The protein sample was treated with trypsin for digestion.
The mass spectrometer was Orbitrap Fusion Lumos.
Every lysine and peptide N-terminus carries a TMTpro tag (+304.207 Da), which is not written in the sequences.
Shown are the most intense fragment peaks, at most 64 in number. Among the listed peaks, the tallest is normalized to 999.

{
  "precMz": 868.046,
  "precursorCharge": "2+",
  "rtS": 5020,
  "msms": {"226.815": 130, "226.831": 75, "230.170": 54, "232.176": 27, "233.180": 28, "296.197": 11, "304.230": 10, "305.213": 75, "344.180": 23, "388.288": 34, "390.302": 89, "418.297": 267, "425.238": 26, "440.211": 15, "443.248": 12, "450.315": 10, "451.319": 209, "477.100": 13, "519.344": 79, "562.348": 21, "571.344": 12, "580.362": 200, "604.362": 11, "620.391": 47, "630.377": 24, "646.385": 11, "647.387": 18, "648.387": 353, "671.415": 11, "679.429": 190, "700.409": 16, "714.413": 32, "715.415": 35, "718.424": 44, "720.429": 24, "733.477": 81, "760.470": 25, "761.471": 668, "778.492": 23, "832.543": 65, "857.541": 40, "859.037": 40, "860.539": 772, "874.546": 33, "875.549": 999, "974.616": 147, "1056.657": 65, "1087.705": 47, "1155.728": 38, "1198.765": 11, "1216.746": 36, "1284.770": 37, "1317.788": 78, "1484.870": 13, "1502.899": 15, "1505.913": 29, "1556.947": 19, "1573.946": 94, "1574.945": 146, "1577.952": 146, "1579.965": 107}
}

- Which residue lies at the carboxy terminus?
  Lysine, symbol K.

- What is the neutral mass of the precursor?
  A neutral mass of 1734.077 Da follows from (m/z − 1.00728) × 2.

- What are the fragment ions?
  y(1) +K at 451.319, y(2) +E at 580.362, y(3) +V at 679.429, y(4) +V at 778.492, y(5) +P at 875.549, y(6) +V at 974.616, y(7) +L at 1087.705, y(8) +E at 1216.746, y(9) +T at 1317.788, b(1) +L at 418.297, b(2) +T at 519.344, b(3) +E at 648.387, b(4) +L at 761.471, b(5) +V at 860.539, b(7) +PV at 1056.657, b(8) +V at 1155.728, b(9) +E at 1284.770, y(2)-18 at 562.348, y(5)-18 at 857.541, b(3)-18 at 630.377, a(1) at 390.302, a(3) at 620.391, a(4) at 733.477, a(5) at 832.543, parent-18^2 at 859.037, int. VPV at 296.197, int. TEL at 344.180, int. PVVE at 425.238, int. TELV at 443.248, tag ion at 305.213

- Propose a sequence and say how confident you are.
  LTELVPVVEK - 99%

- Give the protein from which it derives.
  Phosphatidylglycerol--prolipoprotein diacylglyceryl transferase (lgt, P60967), residues 182 to 191.

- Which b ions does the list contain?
  b1, b2, b3, b4, b5, b7, b8 and b9.

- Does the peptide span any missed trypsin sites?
  None were missed.